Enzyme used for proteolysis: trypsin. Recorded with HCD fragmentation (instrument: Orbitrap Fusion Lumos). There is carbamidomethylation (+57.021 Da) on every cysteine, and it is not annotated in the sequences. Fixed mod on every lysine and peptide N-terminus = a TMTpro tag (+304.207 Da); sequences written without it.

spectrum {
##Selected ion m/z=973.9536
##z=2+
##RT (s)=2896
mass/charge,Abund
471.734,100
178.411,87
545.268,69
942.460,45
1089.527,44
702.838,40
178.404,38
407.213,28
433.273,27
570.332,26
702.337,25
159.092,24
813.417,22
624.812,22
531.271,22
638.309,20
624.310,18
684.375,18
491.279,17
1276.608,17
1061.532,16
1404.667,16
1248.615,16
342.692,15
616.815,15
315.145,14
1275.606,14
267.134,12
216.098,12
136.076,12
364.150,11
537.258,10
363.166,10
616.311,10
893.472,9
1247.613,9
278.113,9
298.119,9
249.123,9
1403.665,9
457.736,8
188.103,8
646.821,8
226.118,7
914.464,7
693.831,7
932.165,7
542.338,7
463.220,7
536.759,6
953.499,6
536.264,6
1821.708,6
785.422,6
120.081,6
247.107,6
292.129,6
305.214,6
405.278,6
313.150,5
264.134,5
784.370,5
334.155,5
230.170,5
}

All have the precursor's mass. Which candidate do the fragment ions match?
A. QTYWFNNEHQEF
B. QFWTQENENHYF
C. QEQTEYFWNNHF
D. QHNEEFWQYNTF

The peptide is QHNEEFWQYNTF (D). Ion matches (b and y): 1 for A, 1 for B, 1 for C and 12 for D.

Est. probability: 99%
Annotated peaks: imm F = 120.081, imm Y = 136.076, imm W = 159.092, y2-H2O = 249.123, y2 = 267.134, intact tag = 305.214, y3-H2O = 363.166, y3-NH3 = 364.150, a1 = 405.278, b1 = 433.273, b6-H2O²⁺ = 536.264, b6-NH3²⁺ = 536.759, a2 = 542.338, b6²⁺ = 545.268, b2 = 570.332, b7²⁺ = 638.309, b3 = 684.375, b8-NH3²⁺ = 693.831, b8²⁺ = 702.337, b8²⁺ M+1 = 702.838, a4 = 785.422, b4 = 813.417, a5 = 914.464, b5 = 942.460, a6 = 1061.532, b6 = 1089.527, a7 = 1247.613, b7 = 1275.606, b7 M+1 = 1276.608, b8 = 1403.665